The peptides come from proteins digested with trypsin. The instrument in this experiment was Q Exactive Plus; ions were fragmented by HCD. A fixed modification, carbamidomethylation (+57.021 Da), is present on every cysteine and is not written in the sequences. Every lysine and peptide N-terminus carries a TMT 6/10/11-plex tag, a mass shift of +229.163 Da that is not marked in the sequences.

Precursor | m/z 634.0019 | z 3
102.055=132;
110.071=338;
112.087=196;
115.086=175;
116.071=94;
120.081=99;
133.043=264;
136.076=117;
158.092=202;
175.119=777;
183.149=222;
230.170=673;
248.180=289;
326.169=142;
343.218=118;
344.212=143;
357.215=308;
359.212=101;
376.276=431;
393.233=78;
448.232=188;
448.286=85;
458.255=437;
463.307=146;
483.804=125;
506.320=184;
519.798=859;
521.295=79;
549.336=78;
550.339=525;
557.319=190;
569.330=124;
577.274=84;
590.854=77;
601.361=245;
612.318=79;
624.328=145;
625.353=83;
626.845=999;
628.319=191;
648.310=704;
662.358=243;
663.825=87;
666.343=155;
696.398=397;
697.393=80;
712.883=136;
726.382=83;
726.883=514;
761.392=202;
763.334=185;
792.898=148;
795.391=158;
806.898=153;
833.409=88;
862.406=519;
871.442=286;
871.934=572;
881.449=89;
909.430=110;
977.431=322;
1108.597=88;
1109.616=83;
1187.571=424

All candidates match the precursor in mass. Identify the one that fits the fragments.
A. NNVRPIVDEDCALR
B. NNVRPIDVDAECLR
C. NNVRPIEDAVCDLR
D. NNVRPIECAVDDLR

B.

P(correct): 99%
Marked peaks: {"b_9(2+)": 626.845, "b_7(2+)": 519.798, "y_1": 175.119, "y_5": 648.310, "cleaved tag": 230.170, "y_7": 862.406, "b_11(2+)": 726.883, "b_2": 458.255, "y_10": 1187.571, "b_4-17": 696.398, "y_8": 977.431, "b_4(2+)": 357.215, "immonium C(cam)": 133.043, "b_10(2+)": 662.358, "y_1-17": 158.092, "immonium R-17": 112.087, "precursor-17(3+)": 628.319, "b_3": 557.319, "y_3": 448.232, "y_6": 763.334, "b_12(2+)": 806.898, "b_1": 344.212, "PID internal": 326.169, "immonium E": 102.055, "b_8(2+)": 569.330, "y_11-17(2+)": 663.825, "y_4": 577.274}